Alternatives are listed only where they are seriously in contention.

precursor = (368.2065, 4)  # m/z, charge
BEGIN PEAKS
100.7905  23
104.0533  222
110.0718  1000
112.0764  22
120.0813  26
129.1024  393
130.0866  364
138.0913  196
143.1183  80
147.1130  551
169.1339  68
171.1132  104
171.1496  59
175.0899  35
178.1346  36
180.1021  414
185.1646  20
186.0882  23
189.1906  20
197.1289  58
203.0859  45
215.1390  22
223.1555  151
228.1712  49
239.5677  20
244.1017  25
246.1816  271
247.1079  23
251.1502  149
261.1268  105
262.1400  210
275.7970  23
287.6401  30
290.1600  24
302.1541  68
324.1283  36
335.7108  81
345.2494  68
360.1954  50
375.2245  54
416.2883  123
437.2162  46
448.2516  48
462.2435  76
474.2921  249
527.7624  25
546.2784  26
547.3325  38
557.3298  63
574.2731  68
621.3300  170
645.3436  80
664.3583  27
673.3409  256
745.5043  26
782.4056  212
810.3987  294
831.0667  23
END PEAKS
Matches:
- HIGEHVHLMAVVK, firm, 99%
PTMs: none; Chemical formula: C66H108N20O16S; Calculated monoisotopic mass: 1468.7973 Da; Precursor error: -0.3 ppm; Intensity explained: 69%; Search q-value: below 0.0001; Source protein: Alanine racemase 1 (alr1, P10725); Position in protein: 29-41; Taxon: Bacillus subtilis; Precursor neutral mass: 1468.797 Da; Residues whose order the peaks leave open: H1-I2, G3-E4
Interpreted peaks: 110.0718 (H immonium), 147.1130 (y(1)), 129.1024 (y(1)-H2O), 130.0866 (y(1)-NH3), 810.3987 (b(7)), 246.1816 (y(2)), 673.3409 (b(6)), 104.0533 (M immonium), 782.4056 (a(7)), 223.1555 (a(2)), 251.1502 (b(2)), 416.2883 (y(4)), 171.1132 (internal IG), 645.3436 (a(6)), 143.1183 (internal IG-CO), 462.2435 (b(8)²⁺), 302.1541 (internal MAV), 574.2731 (b(5)), 345.2494 (y(3)), 228.1712 (y(2)-H2O), 437.2162 (b(4)), 203.0859 (internal MA), 547.3325 (y(5)), 324.1283 (internal GEH), 175.0899 (internal MA-CO), 287.6401 (b(5)²⁺), 546.2784 (a(5)), 527.7624 (b(9)²⁺), 290.1600 (b(3)-H2O)

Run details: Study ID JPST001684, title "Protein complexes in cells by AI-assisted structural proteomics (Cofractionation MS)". This one is from Bacillus subtilis subsp. subtilis str. 168. Conditions of this sample: strain: 168. The proteins had been digested by trypsin. MS used: Q Exactive.